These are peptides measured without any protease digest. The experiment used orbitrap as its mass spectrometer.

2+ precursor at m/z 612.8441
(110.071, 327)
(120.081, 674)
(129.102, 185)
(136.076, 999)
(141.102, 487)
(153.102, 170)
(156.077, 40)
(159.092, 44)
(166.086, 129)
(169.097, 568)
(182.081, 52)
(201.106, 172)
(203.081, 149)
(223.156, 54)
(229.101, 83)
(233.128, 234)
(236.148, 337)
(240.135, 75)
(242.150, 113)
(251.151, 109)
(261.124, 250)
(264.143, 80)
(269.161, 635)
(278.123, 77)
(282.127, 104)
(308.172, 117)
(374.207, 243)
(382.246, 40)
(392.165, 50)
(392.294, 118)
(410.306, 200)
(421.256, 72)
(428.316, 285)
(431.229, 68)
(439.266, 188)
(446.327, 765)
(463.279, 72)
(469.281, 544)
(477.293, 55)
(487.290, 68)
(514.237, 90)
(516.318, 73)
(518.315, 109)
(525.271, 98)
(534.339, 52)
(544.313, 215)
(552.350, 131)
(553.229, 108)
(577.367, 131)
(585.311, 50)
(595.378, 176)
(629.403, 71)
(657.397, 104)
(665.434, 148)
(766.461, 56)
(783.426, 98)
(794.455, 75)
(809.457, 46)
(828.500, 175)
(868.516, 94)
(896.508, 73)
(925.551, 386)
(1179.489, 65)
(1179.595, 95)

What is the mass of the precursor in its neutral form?
It is 1223.674 Da, since (m/z − 1.00728) × 2 gives that value.

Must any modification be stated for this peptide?
Negative.

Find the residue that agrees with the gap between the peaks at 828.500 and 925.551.
Gap: 97.051 | Match: proline (P) | Residue mass: 97.053

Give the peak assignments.
immonium H = 110.071 | immonium Y = 136.076 | a2 = 141.102 | b2 = 169.097 | y2-H2O = 251.151 | y2 = 269.161 | b3-H2O = 282.127 | GIH internal = 308.172 | PYL internal = 374.207 | y3 = 382.246 | MPY internal = 392.165 | y4-H2O = 421.256 | y4 = 439.266 | y8^2 = 463.279 | PYLI internal = 487.290 | PYLIG internal = 544.313 | y5 = 552.350 | PYLIGI internal = 657.397 | y6 = 665.434 | y7 = 828.500 | y8 = 925.551

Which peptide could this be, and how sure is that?
#1 APMPYLIGIHL (99%)

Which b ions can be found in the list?
b2.

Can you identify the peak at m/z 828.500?
The ion y7 accounts for m/z 828.500: the last 7 residues (YLIGIHL), charge 1+.

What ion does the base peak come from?
m/z 136.076 is identified as immonium Y, representing the immonium ion of tyrosine.

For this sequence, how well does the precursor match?
Calc. m/z 612.8441, error 0.0 ppm.